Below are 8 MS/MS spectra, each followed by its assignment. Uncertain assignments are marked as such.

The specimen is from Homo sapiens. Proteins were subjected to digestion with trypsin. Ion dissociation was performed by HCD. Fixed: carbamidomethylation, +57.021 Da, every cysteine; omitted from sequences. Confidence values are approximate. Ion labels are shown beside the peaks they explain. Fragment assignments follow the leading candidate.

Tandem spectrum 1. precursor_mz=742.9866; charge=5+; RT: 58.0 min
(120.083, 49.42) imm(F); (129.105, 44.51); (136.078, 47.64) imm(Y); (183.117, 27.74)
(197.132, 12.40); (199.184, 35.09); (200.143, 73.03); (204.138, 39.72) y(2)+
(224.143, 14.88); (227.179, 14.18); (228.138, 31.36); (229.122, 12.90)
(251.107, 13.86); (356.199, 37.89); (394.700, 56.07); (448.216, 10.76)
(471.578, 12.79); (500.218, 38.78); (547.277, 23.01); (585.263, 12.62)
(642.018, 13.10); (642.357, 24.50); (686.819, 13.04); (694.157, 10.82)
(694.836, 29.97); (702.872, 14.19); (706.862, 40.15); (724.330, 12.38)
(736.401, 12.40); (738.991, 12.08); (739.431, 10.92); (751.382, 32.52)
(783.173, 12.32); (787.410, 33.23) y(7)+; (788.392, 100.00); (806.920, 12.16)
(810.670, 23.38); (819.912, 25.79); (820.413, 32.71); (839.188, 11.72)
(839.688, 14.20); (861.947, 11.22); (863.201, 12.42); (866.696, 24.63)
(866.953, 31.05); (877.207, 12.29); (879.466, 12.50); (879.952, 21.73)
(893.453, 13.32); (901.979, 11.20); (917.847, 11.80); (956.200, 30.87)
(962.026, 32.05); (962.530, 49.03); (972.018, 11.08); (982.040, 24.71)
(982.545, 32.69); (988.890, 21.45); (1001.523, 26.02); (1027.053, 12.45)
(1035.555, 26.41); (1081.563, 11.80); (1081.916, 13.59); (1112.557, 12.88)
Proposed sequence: (ac)-NLQLDYVDLYLIHFPVSVKPGEEVIPKDENGK
Posterior probability: 45%
Runners-up: none of these [55%]

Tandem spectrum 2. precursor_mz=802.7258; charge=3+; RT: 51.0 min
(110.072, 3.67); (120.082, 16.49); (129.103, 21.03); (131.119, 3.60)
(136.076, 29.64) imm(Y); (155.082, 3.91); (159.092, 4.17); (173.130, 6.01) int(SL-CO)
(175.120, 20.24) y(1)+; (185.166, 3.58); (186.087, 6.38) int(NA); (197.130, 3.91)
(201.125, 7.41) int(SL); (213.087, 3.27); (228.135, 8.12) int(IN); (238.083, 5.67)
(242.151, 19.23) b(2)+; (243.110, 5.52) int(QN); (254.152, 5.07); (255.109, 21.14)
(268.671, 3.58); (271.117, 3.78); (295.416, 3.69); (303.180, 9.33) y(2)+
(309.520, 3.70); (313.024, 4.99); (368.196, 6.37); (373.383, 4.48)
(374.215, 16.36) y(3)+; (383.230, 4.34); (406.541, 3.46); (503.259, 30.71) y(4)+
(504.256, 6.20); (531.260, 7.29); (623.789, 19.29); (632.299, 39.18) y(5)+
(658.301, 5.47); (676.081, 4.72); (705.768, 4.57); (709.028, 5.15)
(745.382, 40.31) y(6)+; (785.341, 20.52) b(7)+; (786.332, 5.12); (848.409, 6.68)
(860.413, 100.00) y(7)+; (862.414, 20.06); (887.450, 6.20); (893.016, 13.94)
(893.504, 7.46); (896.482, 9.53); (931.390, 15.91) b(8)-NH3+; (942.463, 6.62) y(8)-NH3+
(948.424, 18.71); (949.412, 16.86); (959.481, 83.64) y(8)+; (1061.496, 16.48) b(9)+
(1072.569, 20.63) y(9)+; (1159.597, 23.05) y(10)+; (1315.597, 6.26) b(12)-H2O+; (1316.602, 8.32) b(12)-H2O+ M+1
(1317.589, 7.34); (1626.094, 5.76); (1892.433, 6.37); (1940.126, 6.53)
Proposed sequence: LQNAENDYINASLVDIEEAQR as its M+1 isotope
Posterior probability: 90%

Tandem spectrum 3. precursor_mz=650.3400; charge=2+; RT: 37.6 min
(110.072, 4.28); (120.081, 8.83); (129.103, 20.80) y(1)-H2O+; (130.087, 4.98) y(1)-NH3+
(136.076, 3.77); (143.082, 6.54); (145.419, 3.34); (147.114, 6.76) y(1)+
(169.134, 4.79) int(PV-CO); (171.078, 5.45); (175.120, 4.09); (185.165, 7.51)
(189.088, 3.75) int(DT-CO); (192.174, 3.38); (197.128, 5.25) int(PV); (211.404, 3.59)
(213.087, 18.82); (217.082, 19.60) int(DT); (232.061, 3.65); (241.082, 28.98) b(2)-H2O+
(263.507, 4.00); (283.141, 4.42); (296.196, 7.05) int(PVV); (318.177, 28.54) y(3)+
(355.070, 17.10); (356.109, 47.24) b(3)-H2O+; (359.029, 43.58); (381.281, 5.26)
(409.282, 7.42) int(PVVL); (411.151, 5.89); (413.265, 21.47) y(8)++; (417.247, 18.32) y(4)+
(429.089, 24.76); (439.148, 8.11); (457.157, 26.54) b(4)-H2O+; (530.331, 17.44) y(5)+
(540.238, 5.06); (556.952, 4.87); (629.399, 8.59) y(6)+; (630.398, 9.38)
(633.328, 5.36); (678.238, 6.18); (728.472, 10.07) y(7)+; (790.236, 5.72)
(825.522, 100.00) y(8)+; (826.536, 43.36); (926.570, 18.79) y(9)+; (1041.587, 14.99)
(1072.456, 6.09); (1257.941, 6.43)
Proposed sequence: (ac)-TDDTPVVLVGNK
Posterior probability: 90%

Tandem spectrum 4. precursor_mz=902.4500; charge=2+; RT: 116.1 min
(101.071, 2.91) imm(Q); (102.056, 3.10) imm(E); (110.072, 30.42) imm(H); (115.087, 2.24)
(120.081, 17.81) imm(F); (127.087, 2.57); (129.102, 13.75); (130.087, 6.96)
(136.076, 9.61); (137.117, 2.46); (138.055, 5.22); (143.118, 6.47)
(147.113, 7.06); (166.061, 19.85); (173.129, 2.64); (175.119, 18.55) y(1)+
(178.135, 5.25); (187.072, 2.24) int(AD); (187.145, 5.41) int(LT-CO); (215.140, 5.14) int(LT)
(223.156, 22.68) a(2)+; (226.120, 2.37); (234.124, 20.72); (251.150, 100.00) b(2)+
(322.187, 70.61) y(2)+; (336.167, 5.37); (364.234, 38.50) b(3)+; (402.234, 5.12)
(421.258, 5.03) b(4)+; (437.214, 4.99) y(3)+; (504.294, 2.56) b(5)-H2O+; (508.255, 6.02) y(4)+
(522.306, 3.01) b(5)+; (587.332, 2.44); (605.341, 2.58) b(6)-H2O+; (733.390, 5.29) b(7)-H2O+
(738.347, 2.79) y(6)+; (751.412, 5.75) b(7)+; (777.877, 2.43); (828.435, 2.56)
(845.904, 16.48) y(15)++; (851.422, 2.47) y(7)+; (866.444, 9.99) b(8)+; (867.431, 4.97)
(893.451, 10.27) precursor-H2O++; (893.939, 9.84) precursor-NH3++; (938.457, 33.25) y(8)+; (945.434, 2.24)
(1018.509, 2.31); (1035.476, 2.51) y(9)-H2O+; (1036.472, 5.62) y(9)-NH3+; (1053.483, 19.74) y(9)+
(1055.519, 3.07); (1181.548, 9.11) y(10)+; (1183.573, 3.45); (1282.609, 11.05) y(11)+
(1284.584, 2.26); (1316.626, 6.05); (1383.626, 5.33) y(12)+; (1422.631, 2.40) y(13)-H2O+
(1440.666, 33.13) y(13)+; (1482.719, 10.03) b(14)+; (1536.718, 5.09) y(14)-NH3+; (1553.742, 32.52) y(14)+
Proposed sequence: LHLGTTQN(deam)SLTEADFR
Posterior probability: 99%

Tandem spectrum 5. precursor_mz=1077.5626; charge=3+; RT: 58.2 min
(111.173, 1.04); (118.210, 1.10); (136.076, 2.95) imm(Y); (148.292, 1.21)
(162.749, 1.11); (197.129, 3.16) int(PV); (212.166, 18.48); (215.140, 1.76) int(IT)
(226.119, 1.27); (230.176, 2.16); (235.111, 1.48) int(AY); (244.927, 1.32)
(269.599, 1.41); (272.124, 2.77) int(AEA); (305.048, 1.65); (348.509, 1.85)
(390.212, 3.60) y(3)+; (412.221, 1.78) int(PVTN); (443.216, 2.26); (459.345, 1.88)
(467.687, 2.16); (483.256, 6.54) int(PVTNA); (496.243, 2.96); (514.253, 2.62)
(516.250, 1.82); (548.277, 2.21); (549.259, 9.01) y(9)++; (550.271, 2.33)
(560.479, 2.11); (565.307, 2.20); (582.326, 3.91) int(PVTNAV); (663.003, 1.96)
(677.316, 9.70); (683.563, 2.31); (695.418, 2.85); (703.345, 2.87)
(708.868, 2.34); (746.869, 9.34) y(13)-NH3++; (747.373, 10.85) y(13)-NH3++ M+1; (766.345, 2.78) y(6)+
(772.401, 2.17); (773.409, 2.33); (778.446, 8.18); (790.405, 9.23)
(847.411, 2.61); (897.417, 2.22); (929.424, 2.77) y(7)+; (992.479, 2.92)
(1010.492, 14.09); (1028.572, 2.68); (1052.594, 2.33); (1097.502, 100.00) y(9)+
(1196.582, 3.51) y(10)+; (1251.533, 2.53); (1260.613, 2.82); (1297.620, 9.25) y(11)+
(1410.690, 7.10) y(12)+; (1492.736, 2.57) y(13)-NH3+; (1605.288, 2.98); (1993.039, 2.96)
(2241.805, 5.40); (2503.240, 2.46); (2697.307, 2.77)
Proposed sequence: (ac)-LKETAEAFLGHPVTNAVITVPAYFNDSQR
Posterior probability: 90%

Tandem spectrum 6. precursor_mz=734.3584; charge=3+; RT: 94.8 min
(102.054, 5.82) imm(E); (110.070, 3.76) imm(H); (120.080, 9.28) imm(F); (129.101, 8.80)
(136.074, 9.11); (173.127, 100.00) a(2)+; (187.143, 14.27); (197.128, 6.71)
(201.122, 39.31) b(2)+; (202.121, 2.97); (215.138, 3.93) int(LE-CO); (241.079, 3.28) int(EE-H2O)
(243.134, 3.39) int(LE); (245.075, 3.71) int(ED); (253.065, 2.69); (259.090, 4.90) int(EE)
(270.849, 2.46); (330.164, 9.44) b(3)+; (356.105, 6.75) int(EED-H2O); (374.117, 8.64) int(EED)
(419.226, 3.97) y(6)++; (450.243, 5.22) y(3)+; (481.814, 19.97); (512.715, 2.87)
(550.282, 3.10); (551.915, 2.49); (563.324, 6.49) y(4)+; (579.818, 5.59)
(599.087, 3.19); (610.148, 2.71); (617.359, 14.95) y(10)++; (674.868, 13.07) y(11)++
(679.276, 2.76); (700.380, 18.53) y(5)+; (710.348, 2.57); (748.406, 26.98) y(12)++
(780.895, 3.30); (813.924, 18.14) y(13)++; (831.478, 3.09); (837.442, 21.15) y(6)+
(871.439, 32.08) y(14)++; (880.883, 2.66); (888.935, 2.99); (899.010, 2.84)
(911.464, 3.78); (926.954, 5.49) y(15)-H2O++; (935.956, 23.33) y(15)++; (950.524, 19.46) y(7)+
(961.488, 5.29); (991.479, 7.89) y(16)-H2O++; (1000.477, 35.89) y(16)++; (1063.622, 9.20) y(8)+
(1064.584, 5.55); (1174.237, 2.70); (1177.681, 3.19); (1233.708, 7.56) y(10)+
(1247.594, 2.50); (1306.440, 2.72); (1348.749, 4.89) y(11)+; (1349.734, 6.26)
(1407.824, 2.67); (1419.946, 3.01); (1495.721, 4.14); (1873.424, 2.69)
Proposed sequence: SLEEDMFDGLILHHLFQR as its M+1 isotope
Posterior probability: 90%

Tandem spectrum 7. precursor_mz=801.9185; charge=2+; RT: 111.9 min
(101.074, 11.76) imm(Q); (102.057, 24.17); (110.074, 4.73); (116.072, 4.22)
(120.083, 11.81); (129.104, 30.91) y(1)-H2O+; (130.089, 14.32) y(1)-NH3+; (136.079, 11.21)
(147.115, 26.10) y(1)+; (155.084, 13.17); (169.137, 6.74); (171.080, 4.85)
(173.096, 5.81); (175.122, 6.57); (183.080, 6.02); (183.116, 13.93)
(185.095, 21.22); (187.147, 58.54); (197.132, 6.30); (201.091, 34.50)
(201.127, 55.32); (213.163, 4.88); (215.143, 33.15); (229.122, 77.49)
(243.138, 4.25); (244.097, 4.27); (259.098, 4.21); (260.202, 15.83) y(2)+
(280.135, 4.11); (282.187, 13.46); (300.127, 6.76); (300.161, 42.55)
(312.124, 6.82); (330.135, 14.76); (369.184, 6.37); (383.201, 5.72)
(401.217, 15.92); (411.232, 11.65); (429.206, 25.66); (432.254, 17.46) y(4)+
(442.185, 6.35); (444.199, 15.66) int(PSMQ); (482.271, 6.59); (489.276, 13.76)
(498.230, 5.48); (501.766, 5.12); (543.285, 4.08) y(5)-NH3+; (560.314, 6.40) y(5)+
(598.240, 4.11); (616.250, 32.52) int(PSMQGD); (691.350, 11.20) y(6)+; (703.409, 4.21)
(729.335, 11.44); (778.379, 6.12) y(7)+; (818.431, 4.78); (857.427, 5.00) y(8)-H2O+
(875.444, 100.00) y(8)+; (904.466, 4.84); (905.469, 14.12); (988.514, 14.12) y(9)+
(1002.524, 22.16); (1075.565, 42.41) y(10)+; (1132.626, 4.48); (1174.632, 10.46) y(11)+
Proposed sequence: (carb)-AKADVSLPSMQGDLK
Posterior probability: 90%
Runners-up: AK(carb)ADVSLPSMQGDLK [10%]
Positional isomers that this scan does not fully resolve.

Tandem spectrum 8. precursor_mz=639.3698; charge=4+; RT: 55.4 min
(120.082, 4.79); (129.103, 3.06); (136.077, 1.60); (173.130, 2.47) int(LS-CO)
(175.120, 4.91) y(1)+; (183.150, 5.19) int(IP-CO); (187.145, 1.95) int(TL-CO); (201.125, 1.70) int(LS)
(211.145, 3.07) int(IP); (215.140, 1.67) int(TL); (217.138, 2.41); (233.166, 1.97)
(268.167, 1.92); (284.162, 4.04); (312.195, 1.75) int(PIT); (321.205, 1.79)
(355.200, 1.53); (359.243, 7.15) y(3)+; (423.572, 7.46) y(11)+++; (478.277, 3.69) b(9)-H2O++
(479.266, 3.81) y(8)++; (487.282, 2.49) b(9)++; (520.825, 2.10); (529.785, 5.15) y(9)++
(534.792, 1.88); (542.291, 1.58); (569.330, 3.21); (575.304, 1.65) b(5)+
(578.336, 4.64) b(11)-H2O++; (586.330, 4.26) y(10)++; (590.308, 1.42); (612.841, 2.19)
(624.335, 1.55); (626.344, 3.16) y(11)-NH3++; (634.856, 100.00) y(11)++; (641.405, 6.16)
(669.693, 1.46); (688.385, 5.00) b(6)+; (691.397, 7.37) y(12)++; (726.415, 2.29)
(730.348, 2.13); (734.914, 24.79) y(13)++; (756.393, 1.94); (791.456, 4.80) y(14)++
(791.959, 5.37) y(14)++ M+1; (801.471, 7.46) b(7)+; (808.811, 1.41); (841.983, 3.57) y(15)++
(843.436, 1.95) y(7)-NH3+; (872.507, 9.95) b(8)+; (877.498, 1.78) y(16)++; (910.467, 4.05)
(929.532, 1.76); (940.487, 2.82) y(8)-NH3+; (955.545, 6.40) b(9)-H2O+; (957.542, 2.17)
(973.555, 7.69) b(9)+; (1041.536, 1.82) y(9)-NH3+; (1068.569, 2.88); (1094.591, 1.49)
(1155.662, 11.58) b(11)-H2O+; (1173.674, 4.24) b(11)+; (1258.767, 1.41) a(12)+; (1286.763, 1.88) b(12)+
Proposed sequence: MSTRVLLATLSIPITPERTDIAR
Posterior probability: 99%